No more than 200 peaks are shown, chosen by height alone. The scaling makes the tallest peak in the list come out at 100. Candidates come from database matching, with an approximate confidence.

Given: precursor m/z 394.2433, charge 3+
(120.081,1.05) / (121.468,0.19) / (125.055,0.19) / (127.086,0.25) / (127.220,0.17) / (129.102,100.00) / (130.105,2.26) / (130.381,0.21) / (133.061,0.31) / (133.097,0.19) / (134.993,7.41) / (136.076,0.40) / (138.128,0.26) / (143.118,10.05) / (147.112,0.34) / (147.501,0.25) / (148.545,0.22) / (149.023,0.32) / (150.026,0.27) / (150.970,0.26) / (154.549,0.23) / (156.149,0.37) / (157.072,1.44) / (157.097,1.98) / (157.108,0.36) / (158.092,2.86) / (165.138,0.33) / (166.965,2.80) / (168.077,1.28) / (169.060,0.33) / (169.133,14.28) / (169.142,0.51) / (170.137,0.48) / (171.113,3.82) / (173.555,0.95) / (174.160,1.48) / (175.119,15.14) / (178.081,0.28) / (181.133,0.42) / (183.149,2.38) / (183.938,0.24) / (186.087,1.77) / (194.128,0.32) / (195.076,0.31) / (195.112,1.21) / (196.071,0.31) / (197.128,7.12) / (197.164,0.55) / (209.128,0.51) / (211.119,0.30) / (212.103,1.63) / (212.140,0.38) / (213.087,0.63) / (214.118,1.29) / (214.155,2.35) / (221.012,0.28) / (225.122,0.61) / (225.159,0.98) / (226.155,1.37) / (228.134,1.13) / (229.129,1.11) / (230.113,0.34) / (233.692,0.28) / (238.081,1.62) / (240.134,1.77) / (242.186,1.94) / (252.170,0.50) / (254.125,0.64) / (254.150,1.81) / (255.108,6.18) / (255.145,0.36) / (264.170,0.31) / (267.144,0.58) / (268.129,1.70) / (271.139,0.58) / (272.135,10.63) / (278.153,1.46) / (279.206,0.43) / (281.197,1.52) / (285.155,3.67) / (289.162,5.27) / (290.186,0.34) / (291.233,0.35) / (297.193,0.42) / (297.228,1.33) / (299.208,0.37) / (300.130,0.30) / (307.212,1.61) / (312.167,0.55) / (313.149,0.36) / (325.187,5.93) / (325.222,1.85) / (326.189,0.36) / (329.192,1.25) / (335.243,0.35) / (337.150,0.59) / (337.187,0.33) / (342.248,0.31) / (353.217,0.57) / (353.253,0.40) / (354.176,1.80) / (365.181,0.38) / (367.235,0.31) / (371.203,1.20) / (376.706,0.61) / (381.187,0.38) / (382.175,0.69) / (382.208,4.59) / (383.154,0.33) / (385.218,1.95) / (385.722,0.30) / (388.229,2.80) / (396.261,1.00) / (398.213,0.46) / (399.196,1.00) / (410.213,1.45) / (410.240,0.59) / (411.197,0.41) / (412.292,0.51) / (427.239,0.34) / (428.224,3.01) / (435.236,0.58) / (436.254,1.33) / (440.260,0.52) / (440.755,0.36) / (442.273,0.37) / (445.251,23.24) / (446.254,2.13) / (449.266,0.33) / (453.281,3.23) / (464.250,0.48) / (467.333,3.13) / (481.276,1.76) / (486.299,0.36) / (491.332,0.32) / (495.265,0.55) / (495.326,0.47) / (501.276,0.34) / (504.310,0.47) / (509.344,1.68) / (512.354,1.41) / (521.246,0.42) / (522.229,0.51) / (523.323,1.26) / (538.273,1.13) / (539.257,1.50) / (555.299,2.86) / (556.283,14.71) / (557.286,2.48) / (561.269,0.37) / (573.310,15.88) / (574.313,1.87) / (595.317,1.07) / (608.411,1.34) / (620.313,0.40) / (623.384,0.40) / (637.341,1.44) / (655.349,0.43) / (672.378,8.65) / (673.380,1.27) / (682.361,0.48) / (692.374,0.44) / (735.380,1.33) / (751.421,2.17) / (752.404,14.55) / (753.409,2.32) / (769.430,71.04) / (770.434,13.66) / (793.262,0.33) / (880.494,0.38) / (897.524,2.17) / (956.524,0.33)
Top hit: LGLKPVQGVNR
Confidence: high
Other contenders: nothing close
Mods: none; Theoretical neutral mass: 1179.7088 Da; Mass error: -0.6 ppm; Share of listed intensity explained: 80%; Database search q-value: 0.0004; Measured neutral mass: 1179.708 Da; Order not shown by the fragments: L1-G2
Assigned peaks: [(175.119, "y1+"), (289.162, "y2+"), (388.229, "y3+"), (445.251, "y4+"), (573.310, "y5+"), (672.378, "y6+"), (769.430, "y7+"), (385.218, "y7++"), (897.524, "y8+"), (449.266, "y8++"), (171.113, "b2+"), (412.292, "b4+"), (509.344, "b5+"), (608.411, "b6+"), (157.108, "y1-H2O+"), (158.092, "y1-NH3+"), (272.135, "y2-NH3+"), (371.203, "y3-NH3+"), (427.239, "y4-H2O+"), (428.224, "y4-NH3+"), (556.283, "y5-NH3+"), (655.349, "y6-NH3+"), (752.404, "y7-NH3+"), (376.706, "y7-NH3++"), (880.494, "y8-NH3+"), (440.755, "y8-NH3++"), (491.332, "b5-H2O+"), (143.118, "a2+"), (129.102, "internal GV-CO"), (157.097, "internal GV"), (169.133, "internal PV-CO"), (186.087, "internal QG"), (197.128, "internal PV"), (214.118, "internal VN"), (226.155, "internal KP"), (228.134, "internal VQ"), (242.186, "internal LK"), (271.139, "internal GVN"), (285.155, "internal VQG"), (299.208, "internal GLK"), (325.187, "internal PVQ"), (325.222, "internal KPV"), (382.208, "internal PVQG"), (396.261, "internal GLKP"), (399.196, "internal QGVN"), (453.281, "internal KPVQ"), (481.276, "internal PVQGV"), (595.317, "internal PVQGVN"), (130.105, "internal GV-CO M+1"), (170.137, "internal PV-CO M+1"), (326.189, "internal PVQ M+1"), (385.722, "y7++ M+1"), (446.254, "y4+ M+1"), (557.286, "y5-NH3+ M+1"), (574.313, "y5+ M+1"), (673.380, "y6+ M+1"), (753.409, "y7-NH3+ M+1"), (770.434, "y7+ M+1")]

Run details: Protein digestion was performed with trypsin. MS instrument: Orbitrap Fusion.